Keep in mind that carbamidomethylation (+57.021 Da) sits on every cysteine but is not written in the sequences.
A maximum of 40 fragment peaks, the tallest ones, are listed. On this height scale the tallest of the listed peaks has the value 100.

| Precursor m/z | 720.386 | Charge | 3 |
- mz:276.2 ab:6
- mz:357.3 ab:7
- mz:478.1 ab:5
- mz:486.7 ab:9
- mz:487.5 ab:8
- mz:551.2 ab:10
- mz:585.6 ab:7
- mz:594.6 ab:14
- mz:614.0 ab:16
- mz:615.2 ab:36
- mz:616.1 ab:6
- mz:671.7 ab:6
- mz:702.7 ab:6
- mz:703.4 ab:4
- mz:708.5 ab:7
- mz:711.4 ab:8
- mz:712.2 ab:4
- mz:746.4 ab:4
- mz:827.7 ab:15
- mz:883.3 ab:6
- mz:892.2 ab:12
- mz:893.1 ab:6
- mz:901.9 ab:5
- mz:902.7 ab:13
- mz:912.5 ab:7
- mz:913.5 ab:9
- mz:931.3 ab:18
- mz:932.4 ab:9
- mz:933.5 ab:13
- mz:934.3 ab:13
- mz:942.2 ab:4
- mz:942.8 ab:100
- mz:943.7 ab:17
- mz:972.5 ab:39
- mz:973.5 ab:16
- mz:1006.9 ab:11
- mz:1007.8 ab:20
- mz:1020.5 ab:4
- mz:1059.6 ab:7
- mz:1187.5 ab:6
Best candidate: FKTEFYDKKPELFEPLK
Certainty: 99%
Alternatives: -
Modified residues: none | Elemental formula: C105H155N21O28 | Calculated mass: 2158.1350 Da | Explained intensity: 68% | Cleavages seen: 8 of 16 | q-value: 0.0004 | Precursor neutral mass: 2158.136 Da
Annotation:
- mz:276.2 ab:6 b2
- mz:357.3 ab:7 y3
- mz:478.1 ab:5 unknown
- mz:486.7 ab:9 y8²⁺
- mz:487.5 ab:8 unknown
- mz:551.2 ab:10 y9²⁺
- mz:585.6 ab:7 unknown
- mz:594.6 ab:14 b9²⁺
- mz:614.0 ab:16 unknown
- mz:615.2 ab:36 y10²⁺
- mz:616.1 ab:6 unknown
- mz:671.7 ab:6 unknown
- mz:702.7 ab:6 unknown
- mz:703.4 ab:4 unknown
- mz:708.5 ab:7 unknown
- mz:711.4 ab:8 unknown
- mz:712.2 ab:4 unknown
- mz:746.4 ab:4 y6
- mz:827.7 ab:15 y13²⁺
- mz:883.3 ab:6 unknown
- mz:892.2 ab:12 y14²⁺
- mz:893.1 ab:6 unknown
- mz:901.9 ab:5 b14²⁺
- mz:902.7 ab:13 unknown
- mz:912.5 ab:7 unknown
- mz:913.5 ab:9 b7-H2O
- mz:931.3 ab:18 b7
- mz:932.4 ab:9 b7 M+1
- mz:933.5 ab:13 y15-H2O²⁺
- mz:934.3 ab:13 unknown
- mz:942.2 ab:4 unknown
- mz:942.8 ab:100 y15²⁺
- mz:943.7 ab:17 unknown
- mz:972.5 ab:39 y8
- mz:973.5 ab:16 y8 M+1
- mz:1006.9 ab:11 y16²⁺ or b16²⁺
- mz:1007.8 ab:20 unknown
- mz:1020.5 ab:4 unknown
- mz:1059.6 ab:7 b8
- mz:1187.5 ab:6 b9

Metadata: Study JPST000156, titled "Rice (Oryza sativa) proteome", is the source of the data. Source species: Oryza sativa. Enzyme: trypsin. The peptides were measured on LTQ Orbitrap. Fragment m/z values are accurate only to about 0.5.